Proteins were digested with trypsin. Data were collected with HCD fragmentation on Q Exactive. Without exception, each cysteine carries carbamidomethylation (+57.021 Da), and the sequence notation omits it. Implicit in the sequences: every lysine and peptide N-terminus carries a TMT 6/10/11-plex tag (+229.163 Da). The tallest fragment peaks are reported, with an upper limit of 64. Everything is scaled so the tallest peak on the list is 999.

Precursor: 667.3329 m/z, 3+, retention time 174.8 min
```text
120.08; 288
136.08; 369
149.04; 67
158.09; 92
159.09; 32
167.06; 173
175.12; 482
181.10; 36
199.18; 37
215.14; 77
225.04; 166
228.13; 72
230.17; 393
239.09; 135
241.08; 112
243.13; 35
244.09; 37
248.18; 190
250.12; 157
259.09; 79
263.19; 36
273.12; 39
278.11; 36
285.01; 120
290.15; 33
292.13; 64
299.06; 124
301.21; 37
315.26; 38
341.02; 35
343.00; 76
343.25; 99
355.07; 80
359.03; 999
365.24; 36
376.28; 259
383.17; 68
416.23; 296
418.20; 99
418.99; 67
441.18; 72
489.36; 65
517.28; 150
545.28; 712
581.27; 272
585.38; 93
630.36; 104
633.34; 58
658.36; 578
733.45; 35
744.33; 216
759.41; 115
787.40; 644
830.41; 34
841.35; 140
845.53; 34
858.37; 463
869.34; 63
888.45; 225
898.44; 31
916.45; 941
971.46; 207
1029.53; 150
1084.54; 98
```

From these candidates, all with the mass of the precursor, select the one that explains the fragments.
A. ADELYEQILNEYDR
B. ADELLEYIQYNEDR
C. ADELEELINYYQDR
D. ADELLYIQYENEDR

C: ADELEELINYYQDR. Counting the matched b and y ions gives 6 for A, 6 for B, 15 for C and 6 for D.

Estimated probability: 0.99
Peak labels:
916.45: b6
545.28: b3
787.40: b5
658.36: b4
175.12: y1
858.37: y6
230.17: tag ion
136.08: Imm-Y
416.23: b2
581.27: y4
888.45: a6
744.33: y5
971.46: y7
250.12: internal NY-CO
517.28: a3
1029.53: b7
841.35: y6-NH3
759.41: a5
241.08: internal EE-H2O
630.36: a4
418.20: y3
1084.54: y8
158.09: y1-NH3
259.09: internal EE
215.14: internal EL-CO
441.18: internal NYY
228.13: internal IN
292.13: internal YQ
273.12: y2-NH3
301.21: b1
244.09: internal QD
278.11: internal NY
243.13: internal EL
290.15: y2
898.44: b6-H2O